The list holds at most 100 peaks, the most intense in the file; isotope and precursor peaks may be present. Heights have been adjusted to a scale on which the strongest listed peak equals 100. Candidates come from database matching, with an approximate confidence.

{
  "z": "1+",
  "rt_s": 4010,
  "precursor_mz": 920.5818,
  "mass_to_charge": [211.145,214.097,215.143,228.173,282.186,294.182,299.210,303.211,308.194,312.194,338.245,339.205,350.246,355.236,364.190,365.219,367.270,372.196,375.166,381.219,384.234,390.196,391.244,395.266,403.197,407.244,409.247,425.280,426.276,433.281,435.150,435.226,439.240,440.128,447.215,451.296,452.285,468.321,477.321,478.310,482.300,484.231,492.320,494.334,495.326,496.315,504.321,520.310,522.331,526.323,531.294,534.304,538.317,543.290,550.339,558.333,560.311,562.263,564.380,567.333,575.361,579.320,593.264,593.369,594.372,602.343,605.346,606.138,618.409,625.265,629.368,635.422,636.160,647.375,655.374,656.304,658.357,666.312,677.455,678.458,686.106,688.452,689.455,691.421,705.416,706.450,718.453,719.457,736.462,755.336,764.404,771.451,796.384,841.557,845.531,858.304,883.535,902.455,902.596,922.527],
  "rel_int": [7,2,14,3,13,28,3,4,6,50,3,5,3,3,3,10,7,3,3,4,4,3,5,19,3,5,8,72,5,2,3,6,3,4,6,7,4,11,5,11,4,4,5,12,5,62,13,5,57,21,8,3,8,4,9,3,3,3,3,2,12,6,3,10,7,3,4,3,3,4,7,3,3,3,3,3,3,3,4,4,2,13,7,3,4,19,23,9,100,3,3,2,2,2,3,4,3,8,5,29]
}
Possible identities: {"ALPLTPLPV": 0.99}
Monoisotopic mass: 919.5743 Da; Error: +0.3 ppm; Share of listed intensity explained: 65%; Bond coverage: 6 of 8; Source protein: TLE family member 5 (TLE5, Q08117); Location: 139-147; Neutral mass: 919.575 Da; Order taken from the database: A1-L2, P8-V9
What each peak is: {"211.145": "LP internal", "215.143": "y2", "282.186": "b3", "294.182": "PLT-H2O internal", "308.194": "PLP internal", "312.194": "PLT internal", "367.270": "a4", "395.266": "b4", "409.247": "PLTP internal", "425.280": "y4", "426.276": "y4 13C", "468.321": "a5", "478.310": "b5-H2O", "496.315": "b5", "522.331": "PLTPL internal", "526.323": "y5", "575.361": "b6-H2O", "593.369": "b6", "594.372": "b6 13C", "678.458": "a7", "688.452": "b7-H2O", "689.455": "b7-H2O 13C", "706.450": "b7", "718.453": "y7-H2O", "719.457": "y7-H2O 13C", "736.462": "y7", "902.596": "prec-H2O"}

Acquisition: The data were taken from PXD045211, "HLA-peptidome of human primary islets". The material is from Homo sapiens. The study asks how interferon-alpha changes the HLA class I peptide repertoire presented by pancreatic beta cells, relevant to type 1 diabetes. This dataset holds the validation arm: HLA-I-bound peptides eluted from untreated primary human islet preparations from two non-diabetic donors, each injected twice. Sample details: material: pancreatic islets; clinical group: non-diabetic donor; treatment: none (untreated); extract: HLA class I-bound peptides (W6/32 immunoprecipitation). Data were acquired on peptides that had not been treated with a protease. Instrument = timsTOF SCP.